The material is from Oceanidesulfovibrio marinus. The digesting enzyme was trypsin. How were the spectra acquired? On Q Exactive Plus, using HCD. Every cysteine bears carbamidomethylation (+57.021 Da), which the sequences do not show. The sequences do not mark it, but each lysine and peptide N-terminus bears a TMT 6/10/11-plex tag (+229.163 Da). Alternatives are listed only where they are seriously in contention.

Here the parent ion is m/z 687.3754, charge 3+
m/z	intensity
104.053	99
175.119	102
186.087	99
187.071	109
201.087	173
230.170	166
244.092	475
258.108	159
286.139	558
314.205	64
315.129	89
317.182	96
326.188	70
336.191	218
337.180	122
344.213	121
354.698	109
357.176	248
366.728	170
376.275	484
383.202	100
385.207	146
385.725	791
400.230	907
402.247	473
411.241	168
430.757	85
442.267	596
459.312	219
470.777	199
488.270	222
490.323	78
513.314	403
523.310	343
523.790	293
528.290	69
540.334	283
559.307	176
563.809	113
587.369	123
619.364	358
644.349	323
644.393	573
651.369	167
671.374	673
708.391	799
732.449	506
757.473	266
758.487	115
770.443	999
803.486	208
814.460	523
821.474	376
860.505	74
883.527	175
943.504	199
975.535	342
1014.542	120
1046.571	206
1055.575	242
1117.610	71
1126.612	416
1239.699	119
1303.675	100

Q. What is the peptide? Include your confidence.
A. FIELAGDAAEGLMLPAGR, probability 0.99

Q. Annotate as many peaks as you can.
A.
| m/z | ion |
|---|---|
| 104.053 | immonium M |
| 175.119 | y1 |
| 230.170 | tag ion |
| 244.092 | int AGD |
| 258.108 | int DAA |
| 315.129 | int AGDA |
| 357.176 | int LAGD |
| 383.202 | y4-NH3 |
| 400.230 | y4 |
| 490.323 | b2 |
| 513.314 | y5 |
| 619.364 | b3 |
| 644.349 | y6 |
| 732.449 | b4 |
| 803.486 | b5 |
| 814.460 | y8 |
| 860.505 | b6 |
| 943.504 | y9 |
| 975.535 | b7 |
| 1014.542 | y10 |
| 1046.571 | b8 |
| 1117.610 | b9 |
| 1303.675 | b11 |

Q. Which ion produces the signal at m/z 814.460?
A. The ion at m/z 814.460 is y8, corresponding to the last 8 residues (GLMLPAGR), charge 1+.

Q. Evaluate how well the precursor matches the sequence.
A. The expected m/z is 687.3731, making the error +3.3 ppm.

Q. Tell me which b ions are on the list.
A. b2, b3, b4, b5, b6, b7, b8, b9 and b11.